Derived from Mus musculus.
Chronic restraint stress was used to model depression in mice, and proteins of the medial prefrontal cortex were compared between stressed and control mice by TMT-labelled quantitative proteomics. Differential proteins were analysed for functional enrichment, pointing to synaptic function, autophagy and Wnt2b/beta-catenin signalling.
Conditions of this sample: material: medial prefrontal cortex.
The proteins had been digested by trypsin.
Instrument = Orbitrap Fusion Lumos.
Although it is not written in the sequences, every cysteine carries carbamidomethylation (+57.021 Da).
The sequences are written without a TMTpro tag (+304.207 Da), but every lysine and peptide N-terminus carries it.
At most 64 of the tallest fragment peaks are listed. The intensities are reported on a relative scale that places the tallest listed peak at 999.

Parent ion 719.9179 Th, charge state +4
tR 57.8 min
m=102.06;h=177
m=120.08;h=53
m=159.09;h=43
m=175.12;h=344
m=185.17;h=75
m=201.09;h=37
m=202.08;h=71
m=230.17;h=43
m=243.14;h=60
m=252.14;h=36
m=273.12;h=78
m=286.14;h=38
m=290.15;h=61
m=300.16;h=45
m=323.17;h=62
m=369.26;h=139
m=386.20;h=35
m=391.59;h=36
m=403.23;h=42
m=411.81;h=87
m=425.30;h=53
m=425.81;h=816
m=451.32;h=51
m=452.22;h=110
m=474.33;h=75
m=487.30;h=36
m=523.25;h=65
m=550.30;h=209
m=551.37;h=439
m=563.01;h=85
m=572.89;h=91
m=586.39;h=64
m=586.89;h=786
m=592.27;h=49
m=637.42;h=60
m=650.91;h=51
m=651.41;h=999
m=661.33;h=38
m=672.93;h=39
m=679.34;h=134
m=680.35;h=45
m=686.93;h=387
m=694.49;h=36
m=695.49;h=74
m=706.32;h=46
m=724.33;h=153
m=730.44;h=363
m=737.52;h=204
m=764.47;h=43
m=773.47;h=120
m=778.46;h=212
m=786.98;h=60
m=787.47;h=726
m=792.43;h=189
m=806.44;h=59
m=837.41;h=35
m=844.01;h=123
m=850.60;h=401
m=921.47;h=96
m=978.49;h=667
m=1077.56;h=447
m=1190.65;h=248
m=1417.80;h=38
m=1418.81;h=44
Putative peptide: KIPPGAEASNILVGELEFLDR - 0.99
Mods: only the fixed ones; Formula: C118[13C]14H216N28[15N]4O38; Calculated monoisotopic mass: 2875.6304 Da; Error: +4.2 ppm; Cleavages seen: 19 of 20; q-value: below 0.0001; Protein: Sodium-driven chloride bicarbonate exchanger (Slc4a10, Q5DTL9); Location: 324-344; Order taken from the database: P4-G5
Peak labels:
651.41: b7++
425.81: b2++
586.89: b6++
787.47: b10++
978.49: y8
1077.56: y9
551.37: b5++
850.60: b2
686.93: b8++
730.44: b9++
175.12: y1
1190.65: y10
778.46: b10-H2O++
550.30: y4
737.52: b1
792.43: y6
102.06: immonium E
369.26: b1++
679.34: y5
844.01: b11++
452.22: internal PPGAE
921.47: y7
273.12: y2-NH3
474.33: b3++
202.08: internal SN
523.25: internal PPGAEA
323.17: internal PPGA
290.15: y2
243.14: internal EL
120.08: immonium F
300.16: internal GEL
403.23: y3
286.14: internal VGE
661.33: y5-H2O
201.09: internal AE
252.14: internal PPG
386.20: y3-NH3